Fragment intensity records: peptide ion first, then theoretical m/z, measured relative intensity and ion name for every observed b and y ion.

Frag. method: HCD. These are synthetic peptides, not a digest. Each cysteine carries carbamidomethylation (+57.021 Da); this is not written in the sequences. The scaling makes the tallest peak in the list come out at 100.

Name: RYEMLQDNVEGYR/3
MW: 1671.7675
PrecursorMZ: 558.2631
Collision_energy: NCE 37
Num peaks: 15
175.119 21 y1
320.172 4 b2
338.182 4 y2
395.204 52 y3
449.214 61 b3
524.246 70 y4
580.255 100 b4
623.315 22 y5
693.339 56 b5
737.358 22 y6
821.397 14 b6
852.385 27 y7
936.424 25 b7
980.443 6 y8
1050.467 16 b8

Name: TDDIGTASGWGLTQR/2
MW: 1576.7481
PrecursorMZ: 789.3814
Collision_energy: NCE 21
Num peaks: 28
175.119 6 y1
217.082 4 b2
303.178 7 y2
332.109 49 b3
404.225 26 y3
445.193 26 b4
502.214 13 b5
517.309 6 y4
567.289 3 y11 2+
574.331 40 y5
603.262 15 b6
623.831 14 y12 2+
674.299 23 b7
681.344 11 y13 2+
760.410 16 y6
761.331 13 b8
817.432 46 y7
904.464 68 y8
975.501 48 y9
1004.432 12 b10
1061.453 4 b11
1076.548 28 y10
1133.570 100 y11
1174.537 7 b12
1246.654 5 y12
1275.585 3 b13
1361.681 3 y13
1403.644 2 b14

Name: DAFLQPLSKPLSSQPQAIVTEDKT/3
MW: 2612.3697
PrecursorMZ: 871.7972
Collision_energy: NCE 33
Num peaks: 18
120.066 5 y1
187.071 21 b2
248.160 8 y2
334.140 100 b3
363.187 12 y3
447.224 23 b4
492.230 5 y4
551.293 11 y10 2+
575.282 8 b5
593.278 19 y5
692.346 16 y6
805.430 8 y7
805.433 8 b15 2+
807.423 5 y15 2+
872.451 8 b8
876.467 12 y8
1020.055 18 y19 2+
1101.579 35 y10

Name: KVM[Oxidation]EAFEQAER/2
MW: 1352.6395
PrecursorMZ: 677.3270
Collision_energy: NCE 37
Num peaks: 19
175.119 49 y1
228.171 16 b2
304.162 7 y2
375.199 17 y3
375.206 17 b3
426.202 1 b7 2+
503.257 39 y4
504.249 4 b4
563.745 1 y9 2+
575.286 5 b5
632.300 30 y5
722.354 3 b6
779.368 73 y6
850.405 98 y7
851.397 12 b7
979.448 100 y8
979.455 100 b8
1126.483 36 y9
1225.552 15 y10

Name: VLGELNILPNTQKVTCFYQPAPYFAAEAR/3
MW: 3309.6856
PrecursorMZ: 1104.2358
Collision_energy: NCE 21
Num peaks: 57
175.119 1 y1
213.160 3 b2
246.156 3 y2
270.181 1 b3
375.199 1 y3
399.224 6 b4
446.236 2 y4
462.732 4 y8 2+
498.251 1 y9 2+
512.308 6 b5
517.273 3 y5
546.777 14 y10 2+
610.807 6 y11 2+
626.351 8 b6
664.341 3 y6
692.338 1 y12 2+
739.435 28 b7
760.446 2 b14 2+
765.872 1 y13 2+
810.970 1 b15 2+
827.405 1 y7
845.888 2 y14 2+
852.519 30 b8
890.985 2 b16 2+
896.412 2 y15 2+
924.457 21 y8
949.572 1 b9
964.519 6 b17 2+
995.495 5 y9
1009.993 2 y17 2+
1046.051 11 b18 2+
1063.615 1 b10
1074.023 1 y18 2+
1092.547 100 y10
1110.080 39 b19 2+
1124.546 2 y19 2+
1158.606 1 b20 2+
1164.662 1 b11
1181.568 1 y20 2+
1194.125 6 b21 2+
1220.606 14 y11
1230.094 58 y21 2+
1286.636 28 y22 2+
1292.721 1 b12
1343.178 5 y23 2+
1383.669 6 y12
1400.200 8 y24 2+
1420.816 1 b13
1456.742 4 y25 2+
1519.884 2 b14
1530.738 2 y13
1549.774 2 y27 2+
1620.932 2 b15
1690.768 1 y14
1780.963 1 b16
1791.816 1 y15
1928.031 1 b17

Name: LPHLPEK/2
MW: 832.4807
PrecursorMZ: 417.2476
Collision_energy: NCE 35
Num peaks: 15
147.113 38 y1
211.144 19 b2
276.155 7 y2
279.674 1 b5 2+
312.179 65 y5 2+
344.195 2 b6 2+
348.203 36 b3
360.706 100 y6 2+
373.208 86 y3
461.287 7 b4
486.292 38 y4
558.340 1 b5
623.351 21 y5
687.382 1 b6
720.404 16 y6

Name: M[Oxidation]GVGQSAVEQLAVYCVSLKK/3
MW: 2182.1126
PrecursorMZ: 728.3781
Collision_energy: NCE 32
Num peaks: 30
147.113 31 y1
205.064 66 b2
275.208 25 y2
304.133 96 b3
361.154 5 b4
388.292 11 y3
449.247 17 y7 2+
475.324 34 y4
489.213 11 b5
498.781 8 y8 2+
534.299 14 y9 2+
574.392 14 y5
576.245 5 b6
590.842 10 y10 2+
647.282 30 b7
719.392 16 y12 2+
734.423 42 y6
746.350 39 b8
768.926 7 y13 2+
847.961 21 y15 2+
875.393 20 b9
897.486 97 y7
940.501 34 y17 2+
996.555 70 y8
1003.451 42 b10
1067.592 100 y9
1180.676 42 y10
1308.734 17 y11
1437.777 24 y12
1536.845 6 y13